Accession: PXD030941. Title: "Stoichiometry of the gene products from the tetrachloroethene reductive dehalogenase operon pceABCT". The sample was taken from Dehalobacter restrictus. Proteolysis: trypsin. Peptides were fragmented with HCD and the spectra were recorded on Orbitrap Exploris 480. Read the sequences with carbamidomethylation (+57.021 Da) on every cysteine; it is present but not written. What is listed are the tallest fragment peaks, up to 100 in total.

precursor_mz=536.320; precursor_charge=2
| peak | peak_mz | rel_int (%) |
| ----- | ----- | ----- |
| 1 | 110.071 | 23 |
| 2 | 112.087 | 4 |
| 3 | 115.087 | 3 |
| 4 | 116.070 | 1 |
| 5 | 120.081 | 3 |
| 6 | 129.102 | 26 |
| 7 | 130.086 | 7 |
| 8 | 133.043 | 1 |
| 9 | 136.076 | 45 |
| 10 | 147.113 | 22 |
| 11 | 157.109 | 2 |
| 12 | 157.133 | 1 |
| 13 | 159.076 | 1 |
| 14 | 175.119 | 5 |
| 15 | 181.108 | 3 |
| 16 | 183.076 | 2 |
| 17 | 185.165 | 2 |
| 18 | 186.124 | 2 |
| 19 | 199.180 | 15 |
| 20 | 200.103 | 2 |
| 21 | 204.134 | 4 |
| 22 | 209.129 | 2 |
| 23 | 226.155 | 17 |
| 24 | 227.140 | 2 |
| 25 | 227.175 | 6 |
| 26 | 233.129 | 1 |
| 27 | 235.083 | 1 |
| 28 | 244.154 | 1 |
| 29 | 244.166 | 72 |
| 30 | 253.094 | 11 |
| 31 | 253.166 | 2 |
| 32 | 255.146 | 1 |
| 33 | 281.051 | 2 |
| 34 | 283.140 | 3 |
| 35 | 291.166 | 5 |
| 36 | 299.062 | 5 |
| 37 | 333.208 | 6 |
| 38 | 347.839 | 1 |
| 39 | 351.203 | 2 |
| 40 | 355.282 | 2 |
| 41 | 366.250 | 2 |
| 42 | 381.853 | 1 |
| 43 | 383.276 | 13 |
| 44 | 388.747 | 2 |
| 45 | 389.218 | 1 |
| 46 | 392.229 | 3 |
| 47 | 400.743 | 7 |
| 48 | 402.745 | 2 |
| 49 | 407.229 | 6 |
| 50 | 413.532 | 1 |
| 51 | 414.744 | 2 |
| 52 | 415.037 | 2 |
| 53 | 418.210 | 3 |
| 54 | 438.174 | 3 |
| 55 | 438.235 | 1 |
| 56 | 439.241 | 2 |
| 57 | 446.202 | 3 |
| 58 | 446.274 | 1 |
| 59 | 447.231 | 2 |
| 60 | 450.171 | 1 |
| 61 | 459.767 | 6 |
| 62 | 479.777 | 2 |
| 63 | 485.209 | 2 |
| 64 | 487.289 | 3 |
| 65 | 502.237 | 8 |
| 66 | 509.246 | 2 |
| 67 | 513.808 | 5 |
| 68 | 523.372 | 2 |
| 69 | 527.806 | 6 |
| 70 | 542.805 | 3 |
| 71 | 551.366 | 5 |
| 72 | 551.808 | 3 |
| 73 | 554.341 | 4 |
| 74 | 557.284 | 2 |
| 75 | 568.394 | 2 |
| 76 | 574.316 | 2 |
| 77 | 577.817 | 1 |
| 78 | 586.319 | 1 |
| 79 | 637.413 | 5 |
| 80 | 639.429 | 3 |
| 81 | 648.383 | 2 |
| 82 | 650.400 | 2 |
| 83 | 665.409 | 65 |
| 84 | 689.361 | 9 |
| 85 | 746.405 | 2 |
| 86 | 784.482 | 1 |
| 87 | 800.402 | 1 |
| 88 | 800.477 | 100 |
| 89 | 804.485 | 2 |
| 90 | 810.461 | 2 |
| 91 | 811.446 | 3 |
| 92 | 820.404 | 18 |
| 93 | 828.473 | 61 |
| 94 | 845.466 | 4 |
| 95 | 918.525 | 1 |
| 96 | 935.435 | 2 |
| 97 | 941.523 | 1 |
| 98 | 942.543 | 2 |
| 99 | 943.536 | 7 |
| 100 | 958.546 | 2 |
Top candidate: LIRPANYPK
Estimated confidence: 99%
Also possible: none in contention
Elemental formula: C50H82N14O12; Bond coverage: 7 of 8; Species: Dehalobacter restrictus; Order not shown by the fragments: P4-A5
Fragment matches: Imm-R-17 112.09, y1-18 129.10, y1-17 130.09, Imm-Y 136.08, y1 147.11, a2 199.18, y2-18 226.16, y2-17 227.14, b2 227.18, y2 244.17, PAN internal 283.14, b6(2+) 333.21, a3 355.28, b3-17 366.25, b3 383.28, y3-18 389.22, y3 407.23, b7(2+) 414.74, RPAN internal 439.24, PANY internal 446.20, y8(2+) 479.78, a5 523.37, prec-17(2+) 527.81, b5 551.37, a6 637.41, b6-17 648.38, b6 665.41, y6 689.36, a7 800.48, b7-18 810.46, b7-17 811.45, b7 828.47, y7 845.47, y8-17 941.52, y8 958.55